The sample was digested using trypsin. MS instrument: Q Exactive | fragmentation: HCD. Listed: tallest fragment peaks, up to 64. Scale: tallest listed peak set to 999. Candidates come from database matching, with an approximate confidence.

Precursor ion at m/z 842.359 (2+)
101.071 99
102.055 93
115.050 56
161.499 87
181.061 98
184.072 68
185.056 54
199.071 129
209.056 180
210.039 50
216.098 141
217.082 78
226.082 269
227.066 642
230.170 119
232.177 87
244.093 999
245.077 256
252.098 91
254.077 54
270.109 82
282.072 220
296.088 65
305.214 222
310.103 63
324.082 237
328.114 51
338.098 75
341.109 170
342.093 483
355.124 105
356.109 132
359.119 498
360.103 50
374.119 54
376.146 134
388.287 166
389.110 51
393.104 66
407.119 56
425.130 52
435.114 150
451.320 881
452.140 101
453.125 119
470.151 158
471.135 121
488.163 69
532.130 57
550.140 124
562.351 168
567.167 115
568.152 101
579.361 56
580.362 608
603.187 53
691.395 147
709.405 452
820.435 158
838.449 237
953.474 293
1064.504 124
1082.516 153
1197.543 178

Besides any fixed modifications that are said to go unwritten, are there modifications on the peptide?
Yes, specifically a TMTpro tag on K11.

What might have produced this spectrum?
DQDQDEDEEEK(tmtpro) 0.99

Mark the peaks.
101.07 (imm(Q)), 102.06 (imm(E)), 216.10 (a2), 217.08 (int(DE-CO)), 226.08 (b2-H2O), 227.07 (b2-NH3), 244.09 (b2), 245.08 (int(DE)), 305.21 (tag ion), 341.11 (b3-H2O), 342.09 (b3-NH3), 356.11 (int(EDE-H2O)), 359.12 (b3), 360.10 (int(DED)), 374.12 (int(EDE)), 451.32 (y1), 470.15 (b4-NH3), 488.16 (int(DQDE)), 562.35 (y2-H2O), 580.36 (y2), 691.40 (y3-H2O), 709.41 (y3), 820.44 (y4-H2O), 838.45 (y4), 953.47 (y5), 1064.50 (y6-H2O), 1082.52 (y6), 1197.54 (y7)